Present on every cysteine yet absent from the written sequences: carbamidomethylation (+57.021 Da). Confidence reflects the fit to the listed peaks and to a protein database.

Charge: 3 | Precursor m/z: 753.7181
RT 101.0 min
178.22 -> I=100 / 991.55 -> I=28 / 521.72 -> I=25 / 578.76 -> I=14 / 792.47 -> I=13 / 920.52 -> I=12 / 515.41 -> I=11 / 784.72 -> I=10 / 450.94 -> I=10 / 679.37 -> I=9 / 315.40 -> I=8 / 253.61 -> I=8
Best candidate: WFHEHSAM[Oxidation]LLAQLNAFLSK
Estimated confidence: 0.90
Modified residues: oxidation on M8
Error: +0.8 ppm
Intensity explained: 35%
Stretches of unproven order: W1-M8, N14-K19
Peak annotations:
b8++ 521.72
y6 679.37
y7 792.47
y8 920.52
y9 991.55

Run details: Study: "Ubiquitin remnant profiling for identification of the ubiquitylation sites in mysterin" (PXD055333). Source organism: Homo sapiens. Protease: trypsin. Acquisition details: instrument Orbitrap Fusion Lumos, fragmentation HCD.